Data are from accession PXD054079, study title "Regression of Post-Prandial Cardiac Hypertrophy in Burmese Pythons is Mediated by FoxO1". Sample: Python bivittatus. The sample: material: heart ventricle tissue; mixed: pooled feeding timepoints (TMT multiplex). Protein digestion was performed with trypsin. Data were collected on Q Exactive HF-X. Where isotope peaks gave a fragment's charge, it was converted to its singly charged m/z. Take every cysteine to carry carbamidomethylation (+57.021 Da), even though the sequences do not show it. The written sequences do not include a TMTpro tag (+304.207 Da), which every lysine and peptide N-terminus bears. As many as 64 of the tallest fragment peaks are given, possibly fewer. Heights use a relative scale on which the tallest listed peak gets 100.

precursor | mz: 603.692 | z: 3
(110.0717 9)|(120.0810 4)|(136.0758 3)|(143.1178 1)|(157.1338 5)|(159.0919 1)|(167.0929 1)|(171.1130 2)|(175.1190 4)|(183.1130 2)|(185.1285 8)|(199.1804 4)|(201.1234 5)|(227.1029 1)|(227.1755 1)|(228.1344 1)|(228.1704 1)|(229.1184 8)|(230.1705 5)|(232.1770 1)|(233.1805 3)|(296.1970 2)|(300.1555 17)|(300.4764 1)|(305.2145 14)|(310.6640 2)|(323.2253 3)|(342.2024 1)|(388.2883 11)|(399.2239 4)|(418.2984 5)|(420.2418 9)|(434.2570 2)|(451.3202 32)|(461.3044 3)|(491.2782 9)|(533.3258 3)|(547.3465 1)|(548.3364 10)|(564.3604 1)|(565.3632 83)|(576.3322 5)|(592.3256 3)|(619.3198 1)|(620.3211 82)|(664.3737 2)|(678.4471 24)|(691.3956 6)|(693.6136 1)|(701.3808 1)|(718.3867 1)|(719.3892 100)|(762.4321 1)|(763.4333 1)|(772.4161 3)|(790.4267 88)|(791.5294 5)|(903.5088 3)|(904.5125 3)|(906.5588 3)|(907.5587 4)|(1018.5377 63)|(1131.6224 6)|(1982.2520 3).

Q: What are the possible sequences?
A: DAEVALDLINK
Match confidence: 99%

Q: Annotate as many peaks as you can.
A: 143.1178 is internal VA-CO; 157.1338 is internal AL-CO; 171.1130 is internal VA; 185.1285 is internal AL; 199.1804 is internal LI-CO; 201.1234 is internal EV-CO; 227.1755 is internal LI; 228.1344 is internal IN; 229.1184 is internal EV; 300.1555 is internal AEV; 305.2145 is cleaved tag; 342.2024 is internal LDL; 399.2239 is internal VALD; 420.2418 is b1; 451.3202 is y1; 491.2782 is b2; 548.3364 is y2-NH3; 565.3632 is y2; 592.3256 is a3; 620.3211 is b3; 678.4471 is y3; 691.3956 is a4; 701.3808 is b4-H2O; 719.3892 is b4; 762.4321 is a5; 772.4161 is b5-H2O; 790.4267 is b5; 791.5294 is y4; 903.5088 is b6; 904.5125 is b6 M+1; 906.5588 is y5; 907.5587 is y5 M+1; 1018.5377 is b7; 1131.6224 is b8